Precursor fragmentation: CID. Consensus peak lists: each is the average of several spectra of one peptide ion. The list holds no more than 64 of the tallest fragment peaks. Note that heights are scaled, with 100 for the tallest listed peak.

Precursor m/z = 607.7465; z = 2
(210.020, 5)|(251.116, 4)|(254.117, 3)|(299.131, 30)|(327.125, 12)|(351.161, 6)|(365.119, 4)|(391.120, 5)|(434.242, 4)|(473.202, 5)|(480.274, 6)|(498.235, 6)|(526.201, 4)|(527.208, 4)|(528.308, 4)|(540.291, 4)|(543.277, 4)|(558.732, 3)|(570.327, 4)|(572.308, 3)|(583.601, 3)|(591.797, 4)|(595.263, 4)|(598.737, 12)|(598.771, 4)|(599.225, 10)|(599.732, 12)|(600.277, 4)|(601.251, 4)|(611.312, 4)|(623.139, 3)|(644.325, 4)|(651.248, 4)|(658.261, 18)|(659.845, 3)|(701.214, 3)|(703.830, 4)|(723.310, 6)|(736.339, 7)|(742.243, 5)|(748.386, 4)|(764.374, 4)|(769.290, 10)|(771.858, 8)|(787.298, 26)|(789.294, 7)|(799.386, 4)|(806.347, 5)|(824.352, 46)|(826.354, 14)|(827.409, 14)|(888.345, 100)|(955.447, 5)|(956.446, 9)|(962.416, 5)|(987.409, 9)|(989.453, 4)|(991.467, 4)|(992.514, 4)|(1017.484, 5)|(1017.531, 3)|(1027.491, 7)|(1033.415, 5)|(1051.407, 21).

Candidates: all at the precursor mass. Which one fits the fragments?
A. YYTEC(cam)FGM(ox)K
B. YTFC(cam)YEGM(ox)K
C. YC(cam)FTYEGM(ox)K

Option A.

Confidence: almost certain
Peak assignments: y3 351.161, y4 498.235, y5 658.261, y6 787.298, y7 888.345, y8 1051.407, y8(2+) 526.201, b2 327.125, y6-CH4SO 723.310, y6-H2O 769.290, y7-CH4SO 824.352, y8-CH4SO 987.409, y8-H2O 1033.415, a2 299.131, p-H2O(2+) 598.737, p-NH3(2+) 599.225, C(cam)FG internal 365.119, TEC(cam) internal 391.120, p-NH3(2+) 13C 599.732